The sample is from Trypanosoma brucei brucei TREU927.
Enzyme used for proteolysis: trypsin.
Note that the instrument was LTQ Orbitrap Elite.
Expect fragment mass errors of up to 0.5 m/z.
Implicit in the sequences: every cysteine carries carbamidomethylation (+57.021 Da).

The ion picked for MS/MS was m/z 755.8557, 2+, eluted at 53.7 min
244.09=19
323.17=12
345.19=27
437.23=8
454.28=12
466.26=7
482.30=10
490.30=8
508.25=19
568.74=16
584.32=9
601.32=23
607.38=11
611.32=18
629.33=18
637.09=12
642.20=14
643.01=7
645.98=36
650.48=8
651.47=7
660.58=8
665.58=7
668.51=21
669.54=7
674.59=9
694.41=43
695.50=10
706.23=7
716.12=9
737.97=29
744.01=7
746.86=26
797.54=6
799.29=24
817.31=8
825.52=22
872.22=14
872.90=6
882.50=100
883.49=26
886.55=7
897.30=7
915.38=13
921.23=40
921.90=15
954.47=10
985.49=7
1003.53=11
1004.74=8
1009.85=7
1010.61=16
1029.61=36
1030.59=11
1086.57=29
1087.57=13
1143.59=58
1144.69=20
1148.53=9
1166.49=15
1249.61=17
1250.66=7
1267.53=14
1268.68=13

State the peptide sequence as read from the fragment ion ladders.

Taking the precursor at m/z 755.8557 with its charge of 2+, we get a neutral mass of 1509.697 Da.

From the C-terminus, the y series, with water plus one proton (19.018) as its origin:
y2 244.09: +225.07 = maybe K/Q + P; order not shown
y3 345.19: +101.10 = T
y4 508.25: +163.06 = Y
y5 607.38: +99.13 = V
y6 694.41: +87.03 = S
y7 825.52: +131.11 = M
y8 882.50: +56.98 = G
y9 1029.61: +147.11 = F
y10 1086.57: +56.96 = G
y11 1143.59: +57.02 = G
MH+ minus the last y ion: 367.11 = an open gap

In the b series, reading runs from the N-terminus and begins at a proton (1.007):
b? 482.30: +481.29 = an open gap
b? 629.33: +147.03 = F
b? 817.31: +187.98 = maybe G + M, or S + T; order not shown
b? 1003.53: +186.22 = maybe W, or A + D, or E + G, or S + V; order not shown
b? 1166.49: +162.96 = Y
b? 1267.53: +101.04 = T
Last b ion to MH+ minus water: 225.16 = maybe K/Q + P; order not shown

From these steps alone: <gap 367.11>GGFGMSVYT<gap 225.07>.

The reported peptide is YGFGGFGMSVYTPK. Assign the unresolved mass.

367.11: YGF, 367.153 by calculation
225.07: PK, 225.148 by calculation
The peptide's calculated mass is 1509.696 Da.

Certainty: 99%
Marked peaks: 244.09 -> y2 | 345.19 -> y3 | 454.28 -> a5 | 482.30 -> b5 | 490.30 -> y4-H2O | 508.25 -> y4 | 601.32 -> a6 | 607.38 -> y5 | 611.32 -> b6-H2O | 629.33 -> b6 | 645.98 -> y12^2 | 665.58 -> y13-H2O^2 | 674.59 -> y13^2 | 694.41 -> y6 | 695.50 -> y6+i | 746.86 -> precursor-H2O^2 | 799.29 -> b8-H2O | 817.31 -> b8 | 825.52 -> y7 | 882.50 -> y8 | 883.49 -> y8+i | 985.49 -> b10-H2O | 1003.53 -> b10 | 1029.61 -> y9 | 1030.59 -> y9+i | 1086.57 -> y10 | 1087.57 -> y10+i | 1143.59 -> y11 | 1144.69 -> y11+i | 1148.53 -> b11-H2O | 1166.49 -> b11 | 1249.61 -> b12-H2O | 1250.66 -> b12-H2O+i | 1267.53 -> b12 | 1268.68 -> b12+i